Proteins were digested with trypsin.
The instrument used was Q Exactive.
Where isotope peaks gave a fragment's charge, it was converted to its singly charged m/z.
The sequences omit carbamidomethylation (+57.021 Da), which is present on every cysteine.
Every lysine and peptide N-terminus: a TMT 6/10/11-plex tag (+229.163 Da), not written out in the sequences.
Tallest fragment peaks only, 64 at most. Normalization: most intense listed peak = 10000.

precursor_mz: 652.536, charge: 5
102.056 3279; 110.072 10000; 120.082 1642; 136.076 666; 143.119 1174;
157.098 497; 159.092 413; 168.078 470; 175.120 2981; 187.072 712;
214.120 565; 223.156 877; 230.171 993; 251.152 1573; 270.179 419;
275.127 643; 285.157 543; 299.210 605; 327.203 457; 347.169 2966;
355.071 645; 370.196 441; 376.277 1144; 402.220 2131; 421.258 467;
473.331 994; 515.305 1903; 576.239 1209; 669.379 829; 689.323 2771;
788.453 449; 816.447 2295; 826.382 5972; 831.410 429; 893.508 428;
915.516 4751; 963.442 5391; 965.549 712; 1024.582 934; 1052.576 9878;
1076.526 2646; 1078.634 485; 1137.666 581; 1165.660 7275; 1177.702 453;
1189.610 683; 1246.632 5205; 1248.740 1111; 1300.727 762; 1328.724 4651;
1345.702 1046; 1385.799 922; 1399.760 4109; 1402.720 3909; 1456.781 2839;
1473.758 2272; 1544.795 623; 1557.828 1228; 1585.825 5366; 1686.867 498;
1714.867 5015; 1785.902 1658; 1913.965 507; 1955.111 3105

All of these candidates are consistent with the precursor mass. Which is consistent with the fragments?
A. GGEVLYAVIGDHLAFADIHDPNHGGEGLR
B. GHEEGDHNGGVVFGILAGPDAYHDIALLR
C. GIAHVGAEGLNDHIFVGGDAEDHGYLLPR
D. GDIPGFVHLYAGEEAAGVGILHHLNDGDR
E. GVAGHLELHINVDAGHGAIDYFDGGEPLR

D; GDIPGFVHLYAGEEAAGVGILHHLNDGDR. b and y ions matched in the spectrum: 1 for A, 1 for B, 1 for C, 27 for D and 2 for E.

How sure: high, 99%
Ions assigned: immonium E = 102.056, immonium H = 110.072, immonium F = 120.082, immonium Y = 136.076, GV internal = 157.098, y_1 = 175.120, GE internal = 187.072, GVG internal = 214.120, HL-CO internal = 223.156, intact tag = 230.171, HL internal = 251.152, HH internal = 275.127, AGVG internal = 285.157, GVGI internal = 327.203, y_3 = 347.169, b_2 = 402.220, GILH internal = 421.258, b_3 = 515.305, y_5 = 576.239, b_5 = 669.379, y_6 = 689.323, a_6 = 788.453, b_6 = 816.447, y_7 = 826.382, b_7 = 915.516, y_8 = 963.442, a_8 = 1024.582, b_8 = 1052.576, y_9 = 1076.526, a_9 = 1137.666, b_9 = 1165.660, y_10 = 1189.610, y_11 = 1246.632, a_10 = 1300.727, b_10 = 1328.724, y_12 = 1345.702, b_11 = 1399.760, y_13 = 1402.720, b_12 = 1456.781, y_14 = 1473.758, y_15 = 1544.795, a_13 = 1557.828, b_13 = 1585.825, a_14 = 1686.867, b_14 = 1714.867, b_15 = 1785.902, b_17 = 1913.965